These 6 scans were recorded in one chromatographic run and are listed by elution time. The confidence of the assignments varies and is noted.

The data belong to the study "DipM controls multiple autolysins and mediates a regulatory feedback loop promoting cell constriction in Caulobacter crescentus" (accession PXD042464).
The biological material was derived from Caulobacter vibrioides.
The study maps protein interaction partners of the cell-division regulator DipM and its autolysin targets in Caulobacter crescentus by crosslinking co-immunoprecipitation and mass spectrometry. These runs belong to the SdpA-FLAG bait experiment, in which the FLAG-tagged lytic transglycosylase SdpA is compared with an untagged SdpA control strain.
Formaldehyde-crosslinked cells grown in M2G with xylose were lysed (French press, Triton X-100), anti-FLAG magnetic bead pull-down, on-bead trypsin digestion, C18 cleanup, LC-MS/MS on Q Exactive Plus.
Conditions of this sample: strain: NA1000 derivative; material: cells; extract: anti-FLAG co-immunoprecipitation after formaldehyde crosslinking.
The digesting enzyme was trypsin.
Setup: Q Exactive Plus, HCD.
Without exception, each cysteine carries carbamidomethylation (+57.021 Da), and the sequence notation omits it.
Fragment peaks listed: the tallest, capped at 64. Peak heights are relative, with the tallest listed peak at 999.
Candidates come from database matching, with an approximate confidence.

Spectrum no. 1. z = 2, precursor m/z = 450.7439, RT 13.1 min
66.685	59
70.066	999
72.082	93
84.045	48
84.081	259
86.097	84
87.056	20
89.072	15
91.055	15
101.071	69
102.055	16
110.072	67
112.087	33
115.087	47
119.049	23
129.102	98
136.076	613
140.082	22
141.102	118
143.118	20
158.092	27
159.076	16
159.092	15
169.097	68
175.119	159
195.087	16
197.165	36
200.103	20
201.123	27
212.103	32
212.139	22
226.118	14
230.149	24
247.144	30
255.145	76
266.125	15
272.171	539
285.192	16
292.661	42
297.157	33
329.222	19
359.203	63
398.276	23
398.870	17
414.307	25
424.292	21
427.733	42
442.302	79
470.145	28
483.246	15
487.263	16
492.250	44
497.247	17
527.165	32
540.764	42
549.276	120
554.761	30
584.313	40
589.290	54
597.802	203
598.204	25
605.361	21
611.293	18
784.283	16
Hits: not identified
Seems to contain ions of: KTVIYPNERNPQSPR, charge 4, m/z 450.49; its peaks: y1+ 175.119, b2+ 230.149, y2+ 272.171, y3+ 359.203, b4+ 442.302, y4+ 487.263, y5+ 584.313, b5+ 605.361

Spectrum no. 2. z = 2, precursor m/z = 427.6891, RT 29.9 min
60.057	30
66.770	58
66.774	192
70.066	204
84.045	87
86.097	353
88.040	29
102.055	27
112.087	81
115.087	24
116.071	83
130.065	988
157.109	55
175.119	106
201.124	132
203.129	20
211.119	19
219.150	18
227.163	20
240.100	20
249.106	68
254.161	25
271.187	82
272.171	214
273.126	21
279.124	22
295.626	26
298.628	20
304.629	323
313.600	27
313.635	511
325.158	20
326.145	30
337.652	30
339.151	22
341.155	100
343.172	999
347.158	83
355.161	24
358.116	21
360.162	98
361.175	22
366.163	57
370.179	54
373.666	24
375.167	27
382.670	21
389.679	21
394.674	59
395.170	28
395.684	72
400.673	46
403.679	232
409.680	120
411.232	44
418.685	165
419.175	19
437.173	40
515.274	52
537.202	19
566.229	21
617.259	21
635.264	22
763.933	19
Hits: unidentified

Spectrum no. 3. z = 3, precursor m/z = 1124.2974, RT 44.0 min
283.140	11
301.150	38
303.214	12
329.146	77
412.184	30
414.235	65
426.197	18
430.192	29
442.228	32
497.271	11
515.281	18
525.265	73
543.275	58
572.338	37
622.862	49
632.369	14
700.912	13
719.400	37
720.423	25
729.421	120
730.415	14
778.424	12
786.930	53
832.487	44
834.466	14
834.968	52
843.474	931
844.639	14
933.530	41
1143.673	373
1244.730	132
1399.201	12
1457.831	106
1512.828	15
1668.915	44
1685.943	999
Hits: unknown

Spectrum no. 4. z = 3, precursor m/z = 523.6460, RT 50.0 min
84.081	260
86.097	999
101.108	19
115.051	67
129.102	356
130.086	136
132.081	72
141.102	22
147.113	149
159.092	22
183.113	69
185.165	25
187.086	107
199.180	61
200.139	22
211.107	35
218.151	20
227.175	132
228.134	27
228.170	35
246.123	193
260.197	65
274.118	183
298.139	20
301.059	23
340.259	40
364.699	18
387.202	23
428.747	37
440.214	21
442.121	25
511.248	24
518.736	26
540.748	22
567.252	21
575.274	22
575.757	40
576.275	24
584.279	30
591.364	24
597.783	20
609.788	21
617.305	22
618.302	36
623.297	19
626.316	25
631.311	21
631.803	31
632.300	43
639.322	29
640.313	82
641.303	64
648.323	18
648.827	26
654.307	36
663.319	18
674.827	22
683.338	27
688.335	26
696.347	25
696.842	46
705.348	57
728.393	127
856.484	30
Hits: no reliable match

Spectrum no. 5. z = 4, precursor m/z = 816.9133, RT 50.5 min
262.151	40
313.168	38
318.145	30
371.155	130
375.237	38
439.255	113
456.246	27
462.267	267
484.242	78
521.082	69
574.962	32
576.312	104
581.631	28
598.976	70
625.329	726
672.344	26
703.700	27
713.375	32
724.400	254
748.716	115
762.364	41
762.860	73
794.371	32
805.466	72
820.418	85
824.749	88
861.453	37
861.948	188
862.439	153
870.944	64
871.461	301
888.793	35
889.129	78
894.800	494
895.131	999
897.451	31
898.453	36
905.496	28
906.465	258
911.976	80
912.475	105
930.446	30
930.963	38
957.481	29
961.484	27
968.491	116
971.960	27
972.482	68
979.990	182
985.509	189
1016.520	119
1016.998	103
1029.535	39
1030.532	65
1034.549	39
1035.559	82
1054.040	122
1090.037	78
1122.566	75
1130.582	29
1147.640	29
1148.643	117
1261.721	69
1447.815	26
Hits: unknown

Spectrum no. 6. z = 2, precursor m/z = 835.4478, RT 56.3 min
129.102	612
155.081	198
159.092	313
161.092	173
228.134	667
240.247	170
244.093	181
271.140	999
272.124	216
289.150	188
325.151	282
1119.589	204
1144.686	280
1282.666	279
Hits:
#1 QKILEWLNEAGVQAA	tentative, 60%
Peak assignments:
161.092: y2+
289.150: y3+
1282.666: b11+
271.140: y3-H2O+
272.124: y3-NH3+
228.134: internal-AGV
159.092: W immonium